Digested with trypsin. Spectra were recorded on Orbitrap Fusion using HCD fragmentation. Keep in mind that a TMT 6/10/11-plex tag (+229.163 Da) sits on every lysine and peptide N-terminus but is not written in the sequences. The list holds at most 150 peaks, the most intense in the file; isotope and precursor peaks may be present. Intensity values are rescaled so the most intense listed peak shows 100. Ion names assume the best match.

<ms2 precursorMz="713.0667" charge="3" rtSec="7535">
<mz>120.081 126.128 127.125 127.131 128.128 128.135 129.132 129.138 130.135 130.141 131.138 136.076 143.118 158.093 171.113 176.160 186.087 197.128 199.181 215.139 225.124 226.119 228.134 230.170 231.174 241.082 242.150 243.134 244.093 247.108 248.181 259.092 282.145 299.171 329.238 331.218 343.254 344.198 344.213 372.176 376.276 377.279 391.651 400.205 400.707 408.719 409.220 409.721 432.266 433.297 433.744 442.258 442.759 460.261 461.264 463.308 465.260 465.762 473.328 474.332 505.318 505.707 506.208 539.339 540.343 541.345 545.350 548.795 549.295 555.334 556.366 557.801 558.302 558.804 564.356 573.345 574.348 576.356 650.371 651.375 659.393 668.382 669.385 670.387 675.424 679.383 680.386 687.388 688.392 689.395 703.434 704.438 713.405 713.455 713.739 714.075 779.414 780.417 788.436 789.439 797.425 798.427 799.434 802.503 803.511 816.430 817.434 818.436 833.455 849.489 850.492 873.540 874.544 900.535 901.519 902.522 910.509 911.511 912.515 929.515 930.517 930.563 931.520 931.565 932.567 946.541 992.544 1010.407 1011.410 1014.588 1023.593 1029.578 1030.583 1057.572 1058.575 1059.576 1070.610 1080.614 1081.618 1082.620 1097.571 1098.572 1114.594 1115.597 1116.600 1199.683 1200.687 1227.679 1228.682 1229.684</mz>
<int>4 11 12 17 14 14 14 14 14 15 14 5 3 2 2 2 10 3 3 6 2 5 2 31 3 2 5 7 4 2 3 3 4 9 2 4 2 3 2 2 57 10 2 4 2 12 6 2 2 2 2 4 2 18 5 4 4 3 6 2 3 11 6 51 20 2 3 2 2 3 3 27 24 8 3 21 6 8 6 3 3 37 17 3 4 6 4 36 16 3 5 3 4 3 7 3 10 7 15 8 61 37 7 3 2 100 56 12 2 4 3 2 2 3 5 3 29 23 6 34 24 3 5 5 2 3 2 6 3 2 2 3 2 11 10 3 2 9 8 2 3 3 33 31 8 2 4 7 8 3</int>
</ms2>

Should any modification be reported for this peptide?
No, there is none to report.

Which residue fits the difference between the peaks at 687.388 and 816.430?
The separation is 129.042, consistent with glutamate (E) at residue mass 129.043.

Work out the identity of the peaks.
126.13 -> reporter ion, 127.13 -> reporter ion, 127.13 -> reporter ion, 128.13 -> reporter ion, 128.14 -> reporter ion, 129.13 -> reporter ion, 129.14 -> reporter ion, 130.14 -> reporter ion, 130.14 -> reporter ion, 131.14 -> reporter ion, 136.08 -> imm. Y, 143.12 -> int(GL-CO), 158.09 -> int(QG-CO), 171.11 -> int(GL), 186.09 -> int(QG), 215.14 -> int(EL-CO), 225.12 -> int(EL-H2O), 228.13 -> int(LN), 230.17 -> tag ion, 231.17 -> tag ion 13C, 241.08 -> int(EE-H2O), 242.15 -> int(LQ), 243.13 -> int(EL), 244.09 -> int(NE), 259.09 -> int(EE), 299.17 -> int(LQG), 331.22 -> b1, 372.18 -> int(IEE), 376.28 -> y1, 377.28 -> y1 13C, 432.27 -> a2, 460.26 -> b2, 461.26 -> b2 13C, 539.34 -> y2, 540.34 -> y2 13C, 541.35 -> y2 13C2, 545.35 -> a3, 555.33 -> b3-H2O, 573.35 -> b3, 574.35 -> b3 13C, 650.37 -> y3-H2O, 651.38 -> y3-H2O 13C, 659.39 -> a4, 668.38 -> y3, 669.39 -> y3 13C, 670.39 -> y3 13C2, 687.39 -> b4, 688.39 -> b4 13C, 689.40 -> b4 13C2, 779.41 -> y4-H2O, 780.42 -> y4-H2O 13C, 788.44 -> a5, 789.44 -> a5 13C, 797.43 -> y4, 798.43 -> y4 13C, 799.43 -> y4 13C2, 816.43 -> b5, 817.43 -> b5 13C, 818.44 -> b5 13C2, 901.52 -> a6, 902.52 -> a6 13C, 910.51 -> y5, 911.51 -> y5 13C, 912.52 -> y5 13C2, 929.52 -> b6, 930.52 -> b6 13C, 931.52 -> b6 13C2, 1023.59 -> y6, 1029.58 -> a7, 1030.58 -> a7 13C, 1057.57 -> b7, 1058.58 -> b7 13C, 1059.58 -> b7 13C2, 1080.61 -> y7, 1081.62 -> y7 13C, 1082.62 -> y7 13C2, 1097.57 -> b8-NH3, 1098.57 -> b8-NH3 13C, 1114.59 -> b8, 1115.60 -> b8 13C, 1116.60 -> b8 13C2, 1199.68 -> a9, 1227.68 -> b9, 1228.68 -> b9 13C, 1229.68 -> b9 13C2

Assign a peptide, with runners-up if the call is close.
TELNELQGLIEEYK - confident